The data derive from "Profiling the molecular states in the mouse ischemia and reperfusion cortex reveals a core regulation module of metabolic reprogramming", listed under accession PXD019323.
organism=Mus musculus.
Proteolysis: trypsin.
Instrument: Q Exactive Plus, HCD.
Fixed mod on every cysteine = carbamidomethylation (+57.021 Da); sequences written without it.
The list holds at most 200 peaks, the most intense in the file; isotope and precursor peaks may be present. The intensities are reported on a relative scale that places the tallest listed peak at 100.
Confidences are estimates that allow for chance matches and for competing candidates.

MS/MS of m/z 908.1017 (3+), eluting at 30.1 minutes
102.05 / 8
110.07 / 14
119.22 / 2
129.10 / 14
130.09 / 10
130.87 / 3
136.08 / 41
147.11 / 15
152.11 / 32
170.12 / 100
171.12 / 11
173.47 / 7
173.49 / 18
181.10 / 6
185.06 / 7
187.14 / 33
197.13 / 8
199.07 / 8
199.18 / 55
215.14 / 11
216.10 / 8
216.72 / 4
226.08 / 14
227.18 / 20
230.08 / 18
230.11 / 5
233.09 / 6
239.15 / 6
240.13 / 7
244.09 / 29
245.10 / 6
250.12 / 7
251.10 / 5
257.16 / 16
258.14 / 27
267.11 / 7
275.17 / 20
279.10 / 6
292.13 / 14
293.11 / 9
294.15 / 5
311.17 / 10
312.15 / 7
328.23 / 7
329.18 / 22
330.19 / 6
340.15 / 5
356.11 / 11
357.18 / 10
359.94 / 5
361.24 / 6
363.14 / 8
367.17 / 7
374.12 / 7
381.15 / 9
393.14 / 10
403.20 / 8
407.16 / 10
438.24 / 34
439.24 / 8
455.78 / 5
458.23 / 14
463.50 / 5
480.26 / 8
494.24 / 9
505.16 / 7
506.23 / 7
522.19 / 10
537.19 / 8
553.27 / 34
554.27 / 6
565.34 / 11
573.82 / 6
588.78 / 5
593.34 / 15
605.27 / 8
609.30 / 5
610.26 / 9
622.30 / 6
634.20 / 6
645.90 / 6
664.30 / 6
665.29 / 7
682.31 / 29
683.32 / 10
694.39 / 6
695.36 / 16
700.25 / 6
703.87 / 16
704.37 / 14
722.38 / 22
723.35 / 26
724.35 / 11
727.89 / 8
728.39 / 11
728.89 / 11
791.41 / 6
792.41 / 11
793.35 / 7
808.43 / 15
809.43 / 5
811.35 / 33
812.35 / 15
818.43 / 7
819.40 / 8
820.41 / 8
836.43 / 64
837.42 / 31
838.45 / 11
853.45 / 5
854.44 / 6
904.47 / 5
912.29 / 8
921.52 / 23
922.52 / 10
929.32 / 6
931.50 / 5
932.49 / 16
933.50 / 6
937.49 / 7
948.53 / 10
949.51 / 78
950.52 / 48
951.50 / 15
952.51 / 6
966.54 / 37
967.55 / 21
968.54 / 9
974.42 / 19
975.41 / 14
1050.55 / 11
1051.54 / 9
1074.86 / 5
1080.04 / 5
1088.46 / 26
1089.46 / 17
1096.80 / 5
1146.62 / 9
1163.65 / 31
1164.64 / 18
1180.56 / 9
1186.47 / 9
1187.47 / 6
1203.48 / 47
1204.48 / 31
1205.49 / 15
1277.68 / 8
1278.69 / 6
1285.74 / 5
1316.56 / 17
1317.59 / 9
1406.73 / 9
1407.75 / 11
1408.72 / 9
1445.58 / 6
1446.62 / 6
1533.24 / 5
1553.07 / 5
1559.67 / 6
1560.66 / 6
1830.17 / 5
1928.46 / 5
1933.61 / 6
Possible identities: {"LLTQHENIK(hib)NEIDNYEEDYQK": "90%"}
Error: +2.3 ppm
Matched intensity: 64%
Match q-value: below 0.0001
Protein: Spectrin beta chain, non-erythrocytic 1 (Sptbn1, Q62261)
Taxon: Mus musculus
Interpreted peaks: 949.51: b(8), 836.43: b(7), 199.18: a(2), 950.52: b(8) iso1, 1203.48: y(9), 136.08: Imm-Y, 438.24: y(3), 553.27: y(4), 187.14: internal LT-CO, 811.35: y(6), 1163.65: b(9), 1204.48: y(9) iso1, 244.09: internal EN, 682.31: y(5), 258.14: y(2)-NH3, 1088.46: y(8), 921.52: a(8), 329.18: internal K(hib)N, 722.38: b(6), 227.18: b(2), 275.17: y(2), 974.42: y(7), 1164.64: b(9) iso1, 230.08: internal DN, 1316.56: y(10), 1089.46: y(8) iso1, 932.49: b(8)-NH3, 695.36: b(11)-NH3++, 257.16: y(2)-H2O, 703.87: b(11)++, 808.43: a(7), 812.35: y(6) iso1, 147.11: y(1), 593.34: b(5), 458.23: internal K(hib)NE, 226.08: internal EN-H2O, 110.07: Imm-H, 704.37: b(11)++ iso1, 292.13: internal YQ, 129.10: y(1)-H2O, 215.14: internal LT, 356.11: internal EED-H2O, 357.18: internal ENI, 922.52: a(8) iso1, 393.14: internal DNY, 407.16: internal NYE, 130.09: y(1)-NH3, 1406.73: b(11), 381.15: internal HEN, 293.11: internal YE, 1146.62: b(9)-NH3, 1186.47: y(9)-NH3, 494.24: internal HENI, 819.40: b(7)-NH3, 197.13: internal LT-H2O, 102.05: Imm-E, 363.14: internal HEN-H2O, 820.41: b(7)-NH3 iso1, 480.26: internal LTQH, 439.24: y(3) iso1, 216.10: internal EN-CO, 1277.68: b(10), 537.19: internal YEED, 267.11: internal HE, 665.29: y(5)-NH3, 328.23: b(3), 818.43: b(7)-H2O, 374.12: internal EED, 793.35: y(6)-H2O, 330.19: internal K(hib)N iso1, 1187.47: y(9)-NH3 iso1, 554.27: y(4) iso1, 1559.67: y(12), 664.30: y(5)-H2O, 1560.66: y(12) iso1, 279.10: internal DY, 1278.69: b(10) iso1, 694.39: a(6), 573.82: b(9)-NH3++, 245.10: internal EN iso1, 933.50: b(8)-NH3 iso1, 251.10: internal DY-CO, 931.50: b(8)-H2O, 809.43: b(13)-NH3++, 230.11: internal TQ